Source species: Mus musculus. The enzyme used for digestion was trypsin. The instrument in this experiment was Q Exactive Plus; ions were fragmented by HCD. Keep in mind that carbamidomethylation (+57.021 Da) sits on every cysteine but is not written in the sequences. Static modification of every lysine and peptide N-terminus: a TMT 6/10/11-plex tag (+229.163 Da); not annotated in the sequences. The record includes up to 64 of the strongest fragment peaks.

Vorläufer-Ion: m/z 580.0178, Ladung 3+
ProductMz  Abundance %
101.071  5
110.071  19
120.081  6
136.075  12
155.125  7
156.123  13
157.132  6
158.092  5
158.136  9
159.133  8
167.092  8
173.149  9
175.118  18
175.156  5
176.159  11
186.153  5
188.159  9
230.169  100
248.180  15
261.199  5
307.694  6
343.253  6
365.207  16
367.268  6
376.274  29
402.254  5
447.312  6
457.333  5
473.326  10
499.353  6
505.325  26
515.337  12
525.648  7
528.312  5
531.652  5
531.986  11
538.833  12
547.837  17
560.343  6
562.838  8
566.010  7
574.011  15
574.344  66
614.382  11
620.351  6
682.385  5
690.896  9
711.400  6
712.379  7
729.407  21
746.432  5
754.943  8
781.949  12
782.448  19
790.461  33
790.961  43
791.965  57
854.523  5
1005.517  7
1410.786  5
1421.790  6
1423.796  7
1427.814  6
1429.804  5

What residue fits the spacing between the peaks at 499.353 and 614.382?
The residue matching the gap of 115.029 is aspartate (D), residue mass 115.027.

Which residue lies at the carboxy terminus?
K = lysine.

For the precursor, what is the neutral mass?
Multiplying (m/z − 1.00728) by 3 gives a neutral mass of 1737.032 Da.

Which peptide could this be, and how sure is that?
LRDDFEKK (confidence 99%)

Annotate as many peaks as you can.
ion	m/z
y1	376.274
y2²⁺	367.268
y4²⁺	505.325
y5²⁺	562.838
y6²⁺	620.351
b1	343.253
b2	499.353
b3	614.382
b3²⁺	307.694
b4	729.407
b4²⁺	365.207
b6	1005.517
b4-H2O	711.400
b4-NH3	712.379
precursor-H2O³⁺	574.011
precursor-NH3³⁺	574.344
Imm-F	120.081
cleaved tag	230.169

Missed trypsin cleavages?
After R2 and K7; 2 in total.